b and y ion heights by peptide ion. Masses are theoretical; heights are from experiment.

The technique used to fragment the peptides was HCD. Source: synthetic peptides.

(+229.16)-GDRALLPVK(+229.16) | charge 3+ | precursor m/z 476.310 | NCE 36
279.664 (I=45) b3++
286.702 (I=46) y3++
315.182 (I=18) b4++
343.244 (I=3) y4++
371.724 (I=31) b5++
376.276 (I=64) y1+
402.219 (I=18) b2+
428.266 (I=29) b6++
475.344 (I=26) y2+
476.793 (I=16) b7++
513.355 (I=17) y7++
526.327 (I=7) b8++
558.320 (I=2) b3+
572.397 (I=100) y3+
629.357 (I=1) b4+
685.481 (I=10) y4+
742.441 (I=6) b5+
798.565 (I=3) y5+
855.525 (I=9) b6+
869.602 (I=5) y6+
1051.646 (I=3) b8+

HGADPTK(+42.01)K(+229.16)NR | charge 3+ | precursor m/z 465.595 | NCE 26
175.119 (I=3) y1+
195.088 (I=7) b2+
266.125 (I=2) b3+
381.152 (I=34) b4+
507.816 (I=100) y6++
553.811 (I=1) b8++
565.330 (I=5) y7++
600.849 (I=11) y8++
610.833 (I=2) b9++
629.359 (I=54) y9++

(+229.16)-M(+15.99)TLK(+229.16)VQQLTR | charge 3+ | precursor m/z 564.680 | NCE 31
175.119 (I=44) y1+
276.167 (I=3) y2+
377.206 (I=5) b1+
474.801 (I=15) b4++
524.335 (I=18) b5++
551.351 (I=10) y7++
588.365 (I=15) b6++
607.893 (I=100) y8++
645.368 (I=8) y5+
652.394 (I=28) b7++
658.417 (I=33) y9++
708.936 (I=26) b8++
744.436 (I=8) y6+
759.460 (I=36) b9++

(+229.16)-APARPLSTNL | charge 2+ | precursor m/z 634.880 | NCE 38
246.145 (I=18) y2+
301.207 (I=100) b1+
461.787 (I=6) b7++
469.297 (I=12) b3+
512.311 (I=12) b8++
569.333 (I=18) b9++
625.398 (I=6) b4+
644.361 (I=12) y6+
968.552 (I=65) y9+

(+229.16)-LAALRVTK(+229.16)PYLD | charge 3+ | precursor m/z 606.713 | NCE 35
343.254 (I=60) b1+
377.760 (I=60) b5++
414.291 (I=40) b2+
485.328 (I=100) b3+
507.245 (I=80) y4+
598.413 (I=40) b4+
702.924 (I=20) y10++
738.443 (I=100) y11++
864.503 (I=20) y5+
965.551 (I=40) y6+
1064.619 (I=40) y7+

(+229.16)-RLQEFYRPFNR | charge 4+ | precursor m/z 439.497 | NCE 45
175.119 (I=86) y1+
193.639 (I=22) b1++
250.181 (I=7) b2++
267.145 (I=8) y4++
289.162 (I=21) y2+
314.211 (I=21) b3++
345.196 (I=7) y5++
378.732 (I=61) b4++
386.271 (I=6) b1+
408.235 (I=3) b7+++
426.727 (I=10) y6++
436.230 (I=42) y3+
452.266 (I=26) b5++
499.355 (I=24) b2+
500.262 (I=12) y7++
533.283 (I=100) y4+
533.798 (I=8) b6++
564.783 (I=4) y8++
627.414 (I=4) b3+
628.812 (I=2) y9++
685.354 (I=4) y10++
756.457 (I=16) b4+
903.525 (I=8) b5+
1066.588 (I=2) b6+

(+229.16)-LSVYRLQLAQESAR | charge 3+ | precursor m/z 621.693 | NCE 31
175.119 (I=75) y1+
333.188 (I=50) y3+
424.763 (I=50) b5++
529.355 (I=50) b3+
637.395 (I=25) b9++
661.326 (I=50) y6+
701.424 (I=50) b10++
760.913 (I=50) y13++
765.946 (I=100) b11++
774.410 (I=50) y7+
809.462 (I=50) b12++
844.980 (I=50) b13++
1015.553 (I=25) y9+